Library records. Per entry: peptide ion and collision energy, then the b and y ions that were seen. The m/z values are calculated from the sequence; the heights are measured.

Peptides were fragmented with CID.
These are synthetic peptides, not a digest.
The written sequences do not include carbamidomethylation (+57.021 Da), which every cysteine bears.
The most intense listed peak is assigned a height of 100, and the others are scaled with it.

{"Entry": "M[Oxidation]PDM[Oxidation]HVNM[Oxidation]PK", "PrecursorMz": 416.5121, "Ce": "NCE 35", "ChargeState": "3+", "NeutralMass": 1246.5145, "mz": [244.166, 245.095, 302.660, 322.612, 360.122, 371.189, 372.146, 391.201, 429.168, 444.707, 502.685, 505.244, 507.158, 551.212, 604.312, 644.217], "relInt": [5, 8, 7, 12, 37, 90, 20, 4, 2, 100, 16, 33, 10, 93, 15, 7], "annotation": ["y2", "b2", "y5 2+", "b5 2+", "b3", "y6 2+", "b6 2+", "y3", "b7 2+", "y7 2+", "b8 2+", "y4", "b4", "b9 2+", "y5", "b5"]}

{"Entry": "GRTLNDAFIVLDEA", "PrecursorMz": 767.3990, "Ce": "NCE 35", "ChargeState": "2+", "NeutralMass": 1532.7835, "mz": [334.124, 428.262, 447.209, 494.764, 542.305, 544.298, 546.277, 600.840, 657.331, 658.354, 659.361, 722.875, 728.369, 738.888, 806.429, 875.437, 877.467, 988.521, 992.494, 1087.589, 1106.536, 1200.674, 1315.700, 1320.668], "relInt": [11, 3, 28, 5, 6, 14, 42, 19, 24, 33, 28, 79, 19, 5, 9, 39, 5, 92, 2, 100, 2, 42, 18, 1], "annotation": ["y3", "b4", "y4", "b9 2+", "b5", "b10 2+", "y5", "b11 2+", "b6", "b12 2+", "y6", "b13 2+", "b7", "y13 2+", "y7", "b8", "y8", "b9", "y9", "b10", "y10", "b11", "b12", "y12"]}

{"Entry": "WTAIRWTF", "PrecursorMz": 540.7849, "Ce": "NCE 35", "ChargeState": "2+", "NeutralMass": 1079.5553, "mz": [166.086, 267.134, 288.134, 314.682, 359.171, 397.221, 407.722, 447.745, 453.213, 458.245, 472.255, 609.314, 628.357, 722.398, 793.436, 814.436, 894.483, 915.484], "relInt": [8, 7, 27, 3, 6, 3, 1, 2, 8, 36, 6, 23, 11, 25, 100, 10, 13, 18], "annotation": ["y1", "y2", "b2", "b5 2+", "b3", "y6 2+", "b6 2+", "y7 2+", "y3", "b7 2+", "b4", "y4", "b5", "y5", "y6", "b6", "y7", "b7"]}

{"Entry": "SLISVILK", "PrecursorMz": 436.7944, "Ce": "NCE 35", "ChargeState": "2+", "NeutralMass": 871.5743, "mz": [147.113, 201.123, 236.678, 260.197, 314.207, 336.736, 373.281, 393.278, 401.239, 472.349, 559.381, 613.392, 672.465, 726.476], "relInt": [1, 35, 1, 1, 10, 5, 2, 2, 3, 2, 25, 1, 100, 2], "annotation": ["y1", "b2", "y4 2+", "y2", "b3", "y6 2+", "y3", "y7 2+", "b4", "y4", "y5", "b6", "y6", "b7"]}

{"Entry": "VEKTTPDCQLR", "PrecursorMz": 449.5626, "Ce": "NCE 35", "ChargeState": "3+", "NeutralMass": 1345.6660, "mz": [175.119, 229.118, 280.158, 288.203, 357.213, 386.198, 394.690, 416.262, 458.261, 466.213, 495.737, 530.242, 559.785, 576.292, 586.784, 624.306, 691.319, 771.388, 788.372, 990.467], "relInt": [3, 12, 2, 9, 2, 12, 42, 9, 3, 2, 8, 2, 100, 17, 1, 65, 5, 2, 4, 2], "annotation": ["y1", "b2", "b5 2+", "y2", "b3", "b7 2+", "y6 2+", "y3", "b4", "b8 2+", "y8 2+", "b9 2+", "y9 2+", "y4", "b10 2+", "y10 2+", "y5", "b7", "y6", "y8"]}

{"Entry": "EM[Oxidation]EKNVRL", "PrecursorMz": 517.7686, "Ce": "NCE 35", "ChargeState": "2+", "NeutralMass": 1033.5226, "mz": [277.085, 288.203, 315.208, 379.730, 387.271, 406.128, 452.221, 453.247, 501.314, 629.409, 758.452], "relInt": [6, 17, 14, 6, 17, 3, 100, 40, 51, 26, 29], "annotation": ["b2", "y2", "y5 2+", "y6 2+", "y3", "b3", "b7 2+", "y7 2+", "y4", "y5", "y6"]}

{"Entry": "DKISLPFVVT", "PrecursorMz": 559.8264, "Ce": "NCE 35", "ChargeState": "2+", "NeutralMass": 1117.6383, "mz": [219.134, 244.129, 318.202, 357.213, 444.245, 450.763, 465.271, 500.297, 502.313, 654.382, 675.408, 762.440, 801.451, 875.524, 900.519, 999.587], "relInt": [14, 6, 2, 9, 31, 30, 3, 100, 2, 3, 10, 4, 6, 8, 63, 25], "annotation": ["y2", "b2", "y3", "b3", "b4", "b8 2+", "y4", "b9 2+", "y9 2+", "b6", "y6", "y7", "b7", "y8", "b8", "b9"]}

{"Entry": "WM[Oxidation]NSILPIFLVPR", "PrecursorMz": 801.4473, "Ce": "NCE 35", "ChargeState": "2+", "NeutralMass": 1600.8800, "mz": [272.172, 334.122, 371.240, 372.742, 448.165, 477.810, 484.324, 534.352, 535.197, 577.868, 631.393, 634.890, 648.281, 708.408, 744.477, 761.365, 841.529, 954.614, 971.502, 1067.698, 1118.570, 1154.730, 1231.654, 1268.772, 1330.723, 1427.776], "relInt": [21, 12, 13, 5, 6, 2, 10, 3, 11, 2, 36, 3, 22, 7, 32, 35, 100, 81, 7, 18, 4, 9, 7, 27, 18, 2], "annotation": ["y2", "b2", "y3", "y6 2+", "b3", "y8 2+", "y4", "y9 2+", "b4", "y10 2+", "y5", "y11 2+", "b5", "y12 2+", "y6", "b6", "y7", "y8", "b8", "y9", "b9", "y10", "b10", "y11", "b11", "b12"]}

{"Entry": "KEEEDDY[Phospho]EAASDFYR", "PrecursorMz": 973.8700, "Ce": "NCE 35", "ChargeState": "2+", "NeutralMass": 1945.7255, "mz": [338.182, 387.187, 415.196, 479.717, 485.251, 495.160, 516.230, 595.200, 600.278, 601.232, 630.719, 631.257, 658.745, 674.235, 687.310, 716.259, 731.748, 746.284, 758.347, 780.780, 805.283, 829.384, 845.301, 909.823, 958.427, 989.314, 1118.356, 1189.393, 1201.456, 1260.430, 1316.483, 1347.462, 1431.510, 1462.489, 1560.553, 1609.558, 1689.595, 1772.621, 1818.638], "relInt": [8, 9, 1, 2, 100, 3, 6, 7, 36, 7, 3, 34, 5, 12, 87, 5, 6, 65, 73, 3, 6, 92, 6, 40, 57, 3, 28, 34, 82, 58, 89, 14, 64, 55, 10, 9, 12, 19, 7], "annotation": ["y2", "b3", "y7 2+", "y8 2+", "y3", "b7 2+", "b4", "b9 2+", "y4", "y9 2+", "b10 2+", "b5", "y10 2+", "b11 2+", "y5", "y11 2+", "b12 2+", "b6", "y6", "y12 2+", "b13 2+", "y7", "y13 2+", "y14 2+", "y8", "b7", "b8", "b9", "y9", "b10", "y10", "b11", "y11", "b12", "y12", "b13", "y13", "b14", "y14"]}